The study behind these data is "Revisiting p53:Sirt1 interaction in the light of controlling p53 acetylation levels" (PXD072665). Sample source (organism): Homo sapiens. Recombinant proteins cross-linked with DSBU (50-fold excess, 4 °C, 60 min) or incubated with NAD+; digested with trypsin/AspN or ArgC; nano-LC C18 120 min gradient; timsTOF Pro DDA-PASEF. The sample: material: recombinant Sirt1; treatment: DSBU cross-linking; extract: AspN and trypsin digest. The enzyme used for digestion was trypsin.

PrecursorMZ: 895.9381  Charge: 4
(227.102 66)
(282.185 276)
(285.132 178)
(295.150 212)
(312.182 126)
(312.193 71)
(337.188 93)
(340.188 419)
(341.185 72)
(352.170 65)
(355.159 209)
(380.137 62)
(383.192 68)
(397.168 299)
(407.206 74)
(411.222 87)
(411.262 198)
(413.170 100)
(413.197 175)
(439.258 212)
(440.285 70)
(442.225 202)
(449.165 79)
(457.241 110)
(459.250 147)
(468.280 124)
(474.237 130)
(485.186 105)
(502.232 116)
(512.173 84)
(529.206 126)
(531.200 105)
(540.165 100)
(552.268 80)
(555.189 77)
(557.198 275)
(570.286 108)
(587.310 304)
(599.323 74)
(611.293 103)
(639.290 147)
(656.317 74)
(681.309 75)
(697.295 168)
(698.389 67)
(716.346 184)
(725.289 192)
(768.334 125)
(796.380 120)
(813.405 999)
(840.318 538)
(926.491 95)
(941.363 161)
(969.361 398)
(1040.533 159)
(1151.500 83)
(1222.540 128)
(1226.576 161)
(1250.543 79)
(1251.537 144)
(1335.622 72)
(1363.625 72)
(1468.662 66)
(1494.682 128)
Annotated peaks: 312.182 y2 | 459.250 y3 | 587.310 y4 | 716.346 y5 | 813.405 y6 | 407.206 y6++ | 926.491 y7 | 1040.533 y8 | 397.168 b3 | 557.198 b4 | 725.289 b6 | 840.318 b7 | 969.361 b8 | 485.186 b8++ | 1250.543 b11 | 1363.625 b12 | 1494.682 b13 | 295.150 y2-NH3 | 442.225 y3-NH3 | 570.286 y4-NH3 | 796.380 y6-NH3 | 380.137 b3-NH3 | 529.206 a4 | 697.295 a6 | 941.363 a8 | 1222.540 a11 | 1335.622 a12 | 227.102 EP internal | 282.185 PLA internal | 340.188 EPL internal | 352.170 FFG internal | 413.170 PADE internal | 413.197 QFH internal | 439.258 PEIV internal | 502.232 PEQF internal | 639.290 PEQFH internal
Assignment: C[+39.9949]PRC[+57.0215]PADEPLAIMKPEIVFFGENLPEQFHR [likely]
Precursor neutral mass: 3579.723 Da